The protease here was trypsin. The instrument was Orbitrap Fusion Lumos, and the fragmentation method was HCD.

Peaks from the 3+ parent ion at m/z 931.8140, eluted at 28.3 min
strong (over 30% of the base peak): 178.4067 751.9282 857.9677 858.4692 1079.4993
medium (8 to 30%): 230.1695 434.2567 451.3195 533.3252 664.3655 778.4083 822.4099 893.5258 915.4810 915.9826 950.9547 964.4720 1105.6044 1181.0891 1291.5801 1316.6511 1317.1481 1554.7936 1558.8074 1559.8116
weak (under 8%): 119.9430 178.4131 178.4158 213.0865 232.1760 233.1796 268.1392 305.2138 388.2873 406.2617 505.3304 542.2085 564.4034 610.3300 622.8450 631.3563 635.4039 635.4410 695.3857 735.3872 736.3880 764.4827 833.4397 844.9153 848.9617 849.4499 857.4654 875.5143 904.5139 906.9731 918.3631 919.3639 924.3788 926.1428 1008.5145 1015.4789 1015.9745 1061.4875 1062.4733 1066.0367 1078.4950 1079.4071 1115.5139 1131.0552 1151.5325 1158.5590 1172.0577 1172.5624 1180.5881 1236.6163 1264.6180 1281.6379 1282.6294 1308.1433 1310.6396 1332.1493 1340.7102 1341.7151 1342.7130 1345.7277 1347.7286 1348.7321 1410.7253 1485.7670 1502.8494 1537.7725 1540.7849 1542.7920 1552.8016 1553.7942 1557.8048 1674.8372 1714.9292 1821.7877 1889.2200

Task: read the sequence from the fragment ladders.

The precursor has m/z 931.8140 and charge 3+, which gives a neutral mass of 2792.420 Da.

y series, C-terminal end first, starting from the mass of water plus a proton (19.018):
y1 451.3195: +432.3017 = K(+304.21)
y2 564.4034: +113.0839 = L/I
y3 635.4410: +71.0376 = A
y4 764.4827: +129.0417 = E
y5 893.5258: +129.0431 = E
y7 1105.6044: +212.0786 = a mass that would fit D + P
y ion 1502.8494: +397.2450 = a gap of unknown composition
y ion 1714.9292: +212.0798 = a mass that would fit D + P
Remainder from the last y ion to MH+: 1078.50 = a gap of unknown composition

The b ladder begins at 1.007 (a proton) and is read from the N-terminus:
b1 434.2567: +433.2494 = E with the terminal +304.21
b2 533.3252: +99.0685 = V
b3 664.3655: +131.0403 = M
b4 778.4083: +114.0428 = N
b5 849.4499: +71.0416 = A
b6 964.4720: +115.0221 = D
b7 1079.4993: +115.0273 = D
b9 1291.5801: +212.0808 = a mass that would fit D + P

What the steps support is (+304.21)-EVMNADD[gap 212.0808][gap 397.2450][gap 212.0786]EEALK(+304.21); they leave the rest open. L stands for leucine or isoleucine, which have the same mass.

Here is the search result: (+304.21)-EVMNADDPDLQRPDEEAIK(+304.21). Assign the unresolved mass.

212.0808 Da is PD, whose residues add up to 212.080.
397.2450 Da is LQR, whose residues add up to 397.244.
212.0786 Da is PD, whose residues add up to 212.080.
Its calculated mass is 2792.415 Da, and the precursor gives 2792.420.

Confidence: almost certain
Peaks accounted for:
y1 +K(+304.21) 451.3195
y2 +I 564.4034
y3 +A 635.4410
y4 +E 764.4827
y5 +E 893.5258
y7 +PD 1105.6044
y8²⁺ +R 631.3563
y9²⁺ +Q 695.3857
y10 +L 1502.8494
y10²⁺ 751.9282
y12 +PD 1714.9292
y12²⁺ 857.9677
y13²⁺ +D 915.4810
y15²⁺ +AD 1008.5145
y17²⁺ +MN 1131.0552
y18²⁺ +V 1180.5881
b1 +(+304.21)-E 434.2567
b2 +V 533.3252
b3 +M 664.3655
b4 +N 778.4083
b5 +A 849.4499
b6 +D 964.4720
b7 +D 1079.4993
b9 +PD 1291.5801
b12²⁺ +LQR 844.9153
b14²⁺ +PD 950.9547
b15²⁺ +E 1015.4789
b17²⁺ +EA 1115.5139
b18²⁺ +I 1172.0577
y5-H2O 875.5143
y8-NH3²⁺ 622.8450
y12-H2O²⁺ 848.9617
y13-NH3²⁺ 906.9731
b7-H2O 1061.4875
b7-NH3 1062.4733
a1 406.2617
a2 505.3304
precursor-NH3³⁺ 926.1428
internal DP 213.0865
internal PDEEA 542.2085
internal PDLQR 610.3300
cleaved tag 305.2138
y12²⁺+i 858.4692
y13²⁺+i 915.9826
b15²⁺+i 1015.9745
b18²⁺+i 1172.5624